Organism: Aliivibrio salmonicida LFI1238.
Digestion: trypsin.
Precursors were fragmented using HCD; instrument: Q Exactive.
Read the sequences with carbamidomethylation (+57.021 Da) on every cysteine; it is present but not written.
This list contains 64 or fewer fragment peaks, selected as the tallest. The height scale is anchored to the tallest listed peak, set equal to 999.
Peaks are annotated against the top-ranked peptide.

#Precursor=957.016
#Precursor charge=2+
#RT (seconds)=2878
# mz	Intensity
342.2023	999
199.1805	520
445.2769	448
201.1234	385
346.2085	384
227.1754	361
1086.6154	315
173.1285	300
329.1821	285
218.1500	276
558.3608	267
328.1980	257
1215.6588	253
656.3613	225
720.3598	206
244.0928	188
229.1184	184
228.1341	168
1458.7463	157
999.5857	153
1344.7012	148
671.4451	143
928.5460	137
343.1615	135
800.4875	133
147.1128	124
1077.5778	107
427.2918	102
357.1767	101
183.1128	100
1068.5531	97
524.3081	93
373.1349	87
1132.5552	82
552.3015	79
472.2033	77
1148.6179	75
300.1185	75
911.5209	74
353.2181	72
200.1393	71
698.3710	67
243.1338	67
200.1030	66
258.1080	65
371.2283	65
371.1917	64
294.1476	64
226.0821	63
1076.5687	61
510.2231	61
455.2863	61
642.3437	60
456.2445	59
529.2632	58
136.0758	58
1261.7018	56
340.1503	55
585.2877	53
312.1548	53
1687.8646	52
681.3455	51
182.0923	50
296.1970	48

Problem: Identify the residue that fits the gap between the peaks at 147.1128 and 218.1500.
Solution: Difference 71.0372, in line with alanine (A) (residue mass 71.0371).

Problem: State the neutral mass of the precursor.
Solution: Using (m/z − 1.00728) × 2, the mass is 1912.017 Da.

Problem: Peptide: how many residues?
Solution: A total of 17 residues.

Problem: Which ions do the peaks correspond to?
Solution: 147.1128 is y1 +K, 218.1500 is y2 +A, 346.2085 is y3 +Q, 445.2769 is y4 +V, 558.3608 is y5 +L, 671.4451 is y6 +L, 800.4875 is y7 +E, 928.5460 is y8 +Q, 999.5857 is y9 +A, 1086.6154 is y10 +S, 1215.6588 is y11 +E, 1344.7012 is y12 +E, 1458.7463 is y13 +N, 227.1754 is b2 +LL, 342.2023 is b3 +D, 455.2863 is b4 +L, 698.3710 is b6 +NE, 200.1393 is y2-H2O, 201.1234 is y2-NH3, 328.1980 is y3-H2O, 329.1821 is y3-NH3, 911.5209 is y8-NH3, 552.3015 is b5-NH3, 681.3455 is b6-NH3, 199.1805 is a2, 427.2918 is a4, 200.1030 is int. AQ, 226.0821 is int. NE-H2O, 228.1341 is int. LN, 229.1184 is int. LD, 243.1338 is int. EL, 244.0928 is int. NE, 258.1080 is int. QE, 343.1615 is int. DLN, 357.1767 is int. LNE, 371.1917 is int. QEL, 373.1349 is int. NEE, 456.2445 is int. LDLN, 472.2033 is int. DLNE

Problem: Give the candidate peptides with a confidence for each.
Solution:
  LLDLNEESAQELLVQAK [firm, 99%]
Probably co-isolated: SIIGLMIESHLNEGNQPSDIPLSEM(ox)K, charge 3, m/z 956.81; its peaks: 294.1476 is y2, 371.2283 is b4, 510.2231 is y4, 720.3598 is y6, 1132.5552 is y10